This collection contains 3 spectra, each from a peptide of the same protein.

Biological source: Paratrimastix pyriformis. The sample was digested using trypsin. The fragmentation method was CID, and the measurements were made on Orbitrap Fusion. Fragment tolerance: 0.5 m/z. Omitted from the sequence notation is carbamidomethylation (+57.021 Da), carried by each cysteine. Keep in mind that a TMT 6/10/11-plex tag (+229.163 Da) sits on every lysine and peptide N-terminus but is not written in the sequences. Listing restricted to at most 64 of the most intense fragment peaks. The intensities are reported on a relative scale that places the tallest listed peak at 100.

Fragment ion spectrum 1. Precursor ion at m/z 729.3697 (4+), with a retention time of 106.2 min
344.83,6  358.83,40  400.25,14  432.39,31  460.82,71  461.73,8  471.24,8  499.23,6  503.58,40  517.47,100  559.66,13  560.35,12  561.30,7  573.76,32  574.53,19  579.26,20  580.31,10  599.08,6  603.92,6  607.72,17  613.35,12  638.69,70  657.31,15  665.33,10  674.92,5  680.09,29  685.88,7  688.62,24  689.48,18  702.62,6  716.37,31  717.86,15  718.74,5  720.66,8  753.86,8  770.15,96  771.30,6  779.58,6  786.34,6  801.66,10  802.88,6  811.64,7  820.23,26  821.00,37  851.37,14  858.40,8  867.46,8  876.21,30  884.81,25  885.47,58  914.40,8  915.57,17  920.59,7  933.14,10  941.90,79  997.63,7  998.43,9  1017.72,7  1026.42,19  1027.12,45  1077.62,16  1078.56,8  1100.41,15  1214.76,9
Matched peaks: 358.83 -> b(4)^2+ | 400.25 -> y(4) | 432.39 -> b(5)^2+ | 460.82 -> b(6)^2+ | 471.24 -> y(5) | 517.47 -> b(7)^2+ | 573.76 -> b(8)^2+ | 579.26 -> b(3) | 580.31 -> b(3) 13C | 607.72 -> y(10)^2+ or b(15)-H2O^3+ | 613.35 -> b(15)^3+ | 638.69 -> b(9)^2+ | 657.31 -> y(6) | 685.88 -> y(12)^2+ | 716.37 -> b(4) | 770.15 -> y(14)^2+ | 779.58 -> y(21)^3+ | 786.34 -> y(7) | 801.66 -> b(13)^2+ | 820.23 -> y(15)^2+ | 851.37 -> b(14)^2+ | 914.40 -> y(8) | 920.59 -> b(6) | 941.90 -> y(17)^2+ | 998.43 -> y(18)^2+ | 1017.72 -> y(19)-H2O^2+ | 1026.42 -> y(19)^2+ | 1077.62 -> y(9) | 1078.56 -> y(9) 13C | 1100.41 -> y(20)^2+ | 1214.76 -> y(10)
Top candidate: GYEHFGLIETPAGVHYQEWAPGAR - 0.99

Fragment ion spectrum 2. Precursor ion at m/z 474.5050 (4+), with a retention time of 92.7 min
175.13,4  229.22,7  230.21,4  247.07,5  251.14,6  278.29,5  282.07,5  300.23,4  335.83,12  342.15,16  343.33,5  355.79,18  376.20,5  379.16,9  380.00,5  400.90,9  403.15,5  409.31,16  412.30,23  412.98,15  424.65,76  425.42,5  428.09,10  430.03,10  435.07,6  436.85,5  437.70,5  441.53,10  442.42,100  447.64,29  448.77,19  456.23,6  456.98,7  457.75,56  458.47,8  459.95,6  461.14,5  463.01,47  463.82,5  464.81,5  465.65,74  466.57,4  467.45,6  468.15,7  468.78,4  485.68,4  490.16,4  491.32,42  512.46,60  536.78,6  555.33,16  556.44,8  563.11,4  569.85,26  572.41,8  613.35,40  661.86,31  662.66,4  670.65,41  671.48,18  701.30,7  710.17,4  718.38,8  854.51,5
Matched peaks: 175.13 -> y(1) | 335.83 -> b(4)^2+ or y(9)-H2O^3+ | 342.15 -> y(9)^3+ | 355.79 -> y(6)^2+ | 409.31 -> y(11)^3+ | 412.30 -> y(7)^2+ | 442.42 -> b(2) | 447.64 -> y(12)^3+ | 512.46 -> y(9)^2+ | 555.33 -> b(3) | 556.44 -> b(3) 13C | 569.85 -> y(10)^2+ | 613.35 -> y(11)^2+ | 670.65 -> y(12)^2+ or b(4) | 854.51 -> b(6)-H2O
Top candidate: LVLDSDAEIFGGHHR - 0.99

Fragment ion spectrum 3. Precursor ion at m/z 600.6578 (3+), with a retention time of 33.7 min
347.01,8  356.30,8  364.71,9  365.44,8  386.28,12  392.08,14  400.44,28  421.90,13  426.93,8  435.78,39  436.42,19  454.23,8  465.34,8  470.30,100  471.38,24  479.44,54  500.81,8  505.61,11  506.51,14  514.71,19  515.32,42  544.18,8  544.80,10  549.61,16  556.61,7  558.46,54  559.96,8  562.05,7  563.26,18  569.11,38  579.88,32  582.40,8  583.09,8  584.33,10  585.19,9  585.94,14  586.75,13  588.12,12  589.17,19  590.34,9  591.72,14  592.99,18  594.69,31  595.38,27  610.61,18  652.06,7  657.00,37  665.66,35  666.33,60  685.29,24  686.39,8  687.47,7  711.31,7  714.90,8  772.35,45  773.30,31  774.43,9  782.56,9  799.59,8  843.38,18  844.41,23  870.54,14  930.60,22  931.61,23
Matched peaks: 364.71 -> b(5)^2+ | 386.28 -> b(1) | 400.44 -> b(6)^2+ | 435.78 -> b(7)^2+ | 470.30 -> y(4) | 471.38 -> y(4) 13C | 479.44 -> b(8)^2+ | 514.71 -> b(9)^2+ | 558.46 -> b(10)^2+ | 594.69 -> parent-H2O^3+ | 666.33 -> b(12)^2+ | 685.29 -> y(6) | 686.39 -> y(6) 13C | 711.31 -> b(5)-NH3 | 772.35 -> y(7) | 799.59 -> b(6) | 843.38 -> y(8) | 870.54 -> b(7) | 930.60 -> y(9)
Top candidate: RPSSAAASASSQPPTR - 0.99

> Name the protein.
1,4-alpha-glucan branching enzyme (PAPYR_4113, A0ABQ8UQU5).